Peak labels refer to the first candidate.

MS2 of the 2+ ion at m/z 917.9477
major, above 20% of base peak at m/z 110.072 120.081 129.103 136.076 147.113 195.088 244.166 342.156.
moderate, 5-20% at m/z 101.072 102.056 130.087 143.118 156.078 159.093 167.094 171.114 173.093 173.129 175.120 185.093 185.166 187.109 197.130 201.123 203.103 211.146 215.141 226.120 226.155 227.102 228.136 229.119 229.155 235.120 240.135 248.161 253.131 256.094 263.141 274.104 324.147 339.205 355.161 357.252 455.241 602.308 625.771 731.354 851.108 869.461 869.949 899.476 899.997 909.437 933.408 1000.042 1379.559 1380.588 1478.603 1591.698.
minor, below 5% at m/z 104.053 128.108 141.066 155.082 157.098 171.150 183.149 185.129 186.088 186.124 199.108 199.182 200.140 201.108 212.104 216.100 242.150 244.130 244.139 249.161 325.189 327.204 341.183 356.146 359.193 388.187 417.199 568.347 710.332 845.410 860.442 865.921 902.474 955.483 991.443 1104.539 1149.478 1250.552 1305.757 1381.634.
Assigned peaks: 244.166 is y2, 129.103 is y1-H2O, 110.072 is immonium H, 195.088 is b2, 120.081 is immonium F, 147.113 is y1, 342.156 is b3, 226.155 is y2-H2O, 102.056 is immonium E, 455.241 is b4, 1379.559 is b12, 357.252 is y3, 909.437 is precursor-NH3 2+, 130.087 is y1-NH3, 324.147 is b3-H2O, 933.408 is b8, 602.308 is b5, 731.354 is b6, 167.094 is a2, 625.771 is b11 2+, 1149.478 is b10, 1104.539 is y10, 1250.552 is b11, 902.474 is y8
Putative peptide: HGFIFESDTDTEVIPK
Probability: 0.99
Molecular formula: C83H123N19O28
Monoisotopic mass: 1833.8785 Da
Mass error: +1.3 ppm
Matched intensity: 46%
Backbone bonds with an ion: 12 of 15
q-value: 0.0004
Protein: glutamine--fructose-6-phosphate transaminase (isomerizing) (AXG93_1587s1310, A0A176WP27)
Residues: 150-165
Organism: Marchantia polymorpha
Measured neutral mass: 1833.881 Da

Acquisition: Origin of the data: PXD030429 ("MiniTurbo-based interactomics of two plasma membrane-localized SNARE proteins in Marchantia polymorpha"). This sample is of Marchantia polymorpha origin. Protease used: trypsin. The fragmentation method was HCD, and the measurements were made on Q Exactive.